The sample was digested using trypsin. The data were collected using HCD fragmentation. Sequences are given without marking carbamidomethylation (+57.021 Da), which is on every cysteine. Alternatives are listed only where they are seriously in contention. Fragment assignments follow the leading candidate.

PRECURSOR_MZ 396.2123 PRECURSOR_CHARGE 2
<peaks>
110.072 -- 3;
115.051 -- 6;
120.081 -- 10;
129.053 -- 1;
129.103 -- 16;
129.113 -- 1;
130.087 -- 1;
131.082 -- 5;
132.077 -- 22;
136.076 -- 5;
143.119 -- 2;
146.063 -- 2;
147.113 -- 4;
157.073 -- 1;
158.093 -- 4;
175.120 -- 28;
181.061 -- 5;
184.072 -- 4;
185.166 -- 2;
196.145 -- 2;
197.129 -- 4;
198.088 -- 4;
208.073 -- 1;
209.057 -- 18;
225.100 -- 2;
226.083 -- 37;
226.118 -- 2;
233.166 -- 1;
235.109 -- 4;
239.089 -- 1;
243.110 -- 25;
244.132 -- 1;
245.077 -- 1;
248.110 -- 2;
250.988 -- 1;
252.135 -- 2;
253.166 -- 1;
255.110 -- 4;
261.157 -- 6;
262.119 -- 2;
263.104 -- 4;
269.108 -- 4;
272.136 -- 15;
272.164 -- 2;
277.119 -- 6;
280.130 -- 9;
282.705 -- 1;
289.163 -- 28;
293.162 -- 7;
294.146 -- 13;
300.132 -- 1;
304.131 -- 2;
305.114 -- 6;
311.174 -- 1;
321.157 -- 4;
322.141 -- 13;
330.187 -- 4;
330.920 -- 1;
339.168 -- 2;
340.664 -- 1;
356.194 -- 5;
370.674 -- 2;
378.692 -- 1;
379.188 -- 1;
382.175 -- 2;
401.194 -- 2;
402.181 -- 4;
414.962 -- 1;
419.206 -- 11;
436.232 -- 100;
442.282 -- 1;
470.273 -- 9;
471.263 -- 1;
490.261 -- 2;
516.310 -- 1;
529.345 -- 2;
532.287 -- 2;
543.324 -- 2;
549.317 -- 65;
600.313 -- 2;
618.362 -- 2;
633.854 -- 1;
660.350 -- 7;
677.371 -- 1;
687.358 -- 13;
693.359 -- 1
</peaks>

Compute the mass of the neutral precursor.
Evaluating 2 × (m/z − 1.00728) gives 790.410 Da.

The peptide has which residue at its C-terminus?
The residue is arginine (R).

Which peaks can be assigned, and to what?
175.12 is y(1) +R | 289.16 is y(2) +N | 436.23 is y(3) +F | 549.32 is y(4) +L | 677.37 is y(5) +Q | 243.11 is b(2) +NQ | 356.19 is b(3) +L | 158.09 is y(1)-NH3 | 272.14 is y(2)-NH3 | 419.21 is y(3)-NH3 | 532.29 is y(4)-NH3 | 660.35 is y(5)-NH3 | 225.10 is b(2)-H2O | 226.08 is b(2)-NH3 | 339.17 is b(3)-NH3 | 262.12 is int(FN) | 120.08 is immonium F | 129.11 is immonium R

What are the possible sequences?
#1 NQLFNR [secure]

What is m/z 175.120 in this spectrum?
The peak at m/z 175.120 is the ion y(1), which here means the last residue (R), charge 1+.